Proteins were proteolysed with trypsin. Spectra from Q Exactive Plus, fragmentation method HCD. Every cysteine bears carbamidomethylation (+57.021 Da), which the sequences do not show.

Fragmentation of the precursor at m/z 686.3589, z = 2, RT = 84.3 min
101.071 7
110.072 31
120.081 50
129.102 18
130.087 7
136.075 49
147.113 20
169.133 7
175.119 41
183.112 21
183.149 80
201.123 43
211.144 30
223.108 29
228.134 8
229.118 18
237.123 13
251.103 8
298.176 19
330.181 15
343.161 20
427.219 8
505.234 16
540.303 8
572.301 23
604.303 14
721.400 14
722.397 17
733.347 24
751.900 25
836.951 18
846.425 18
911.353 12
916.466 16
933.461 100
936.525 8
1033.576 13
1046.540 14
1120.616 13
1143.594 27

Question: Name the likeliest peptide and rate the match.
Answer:
* EVPISLEVSQDR (99%)

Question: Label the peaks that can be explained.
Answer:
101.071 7 imm(Q)
110.072 31 unknown
120.081 50 unknown
129.102 18 unknown
130.087 7 unknown
136.075 49 unknown
147.113 20 unknown
169.133 7 unknown
175.119 41 y1
183.112 21 unknown
183.149 80 unknown
201.123 43 a2
211.144 30 unknown
223.108 29 unknown
228.134 8 unknown
229.118 18 b2
237.123 13 unknown
251.103 8 unknown
298.176 19 a3
330.181 15 unknown
343.161 20 unknown
427.219 8 unknown
505.234 16 y4
540.303 8 internal PISLE
572.301 23 y10^2+
604.303 14 y5
721.400 14 unknown
722.397 17 unknown
733.347 24 y6
751.900 25 unknown
836.951 18 unknown
846.425 18 y7
911.353 12 unknown
916.466 16 unknown
933.461 100 y8
936.525 8 unknown
1033.576 13 unknown
1046.540 14 y9
1120.616 13 unknown
1143.594 27 y10

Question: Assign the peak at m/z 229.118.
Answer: The peak at m/z 229.118 is the ion b2, which here means the first 2 residues (EV), charge 1+.

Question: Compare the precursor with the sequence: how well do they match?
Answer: From the calculated m/z, 686.3594, an error of -0.7 ppm follows.